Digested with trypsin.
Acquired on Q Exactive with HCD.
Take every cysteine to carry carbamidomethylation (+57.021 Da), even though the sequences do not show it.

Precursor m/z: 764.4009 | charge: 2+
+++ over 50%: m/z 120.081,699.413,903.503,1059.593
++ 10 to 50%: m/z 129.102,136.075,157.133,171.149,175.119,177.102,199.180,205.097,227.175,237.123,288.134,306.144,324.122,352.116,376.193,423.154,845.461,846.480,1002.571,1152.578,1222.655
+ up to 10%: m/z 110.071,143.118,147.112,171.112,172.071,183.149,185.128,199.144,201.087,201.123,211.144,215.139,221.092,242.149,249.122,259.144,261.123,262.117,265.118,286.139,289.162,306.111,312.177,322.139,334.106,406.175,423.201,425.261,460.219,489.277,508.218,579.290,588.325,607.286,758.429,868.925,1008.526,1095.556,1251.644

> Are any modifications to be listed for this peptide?
No, nothing to report.

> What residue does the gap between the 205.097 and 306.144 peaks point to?
Peak-to-peak difference 101.047; matches threonine (T), residue mass 101.048.

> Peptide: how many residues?
Number of residues: 15.

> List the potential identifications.
GFTYGVGFPILSGGR - 0.99

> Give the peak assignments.
120.081 is Imm-F, 136.075 is Imm-Y, 175.119 is y1, 177.102 is a2, 183.149 is int(PI-CO), 199.180 is int(IL-CO), 201.123 is int(LS), 205.097 is b2, 211.144 is int(PI), 221.092 is int(YG), 227.175 is int(IL), 237.123 is int(TY-CO), 249.122 is int(FT), 265.118 is int(TY), 288.134 is b3-H2O, 289.162 is y3, 306.144 is b3, 322.139 is int(TYG), 376.193 is y4, 489.277 is y5, 508.218 is b5-H2O, 607.286 is b6-H2O, 699.413 is y7, 846.480 is y8, 903.503 is y9, 1002.571 is y10, 1059.593 is y11, 1222.655 is y12

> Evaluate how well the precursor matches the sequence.
Calculation gives m/z 764.4014, hence an error of -0.6 ppm.

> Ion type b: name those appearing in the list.
b2 and b3.

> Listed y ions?
y1, y3, y4, y5, y7, y8, y9, y10, y11 and y12.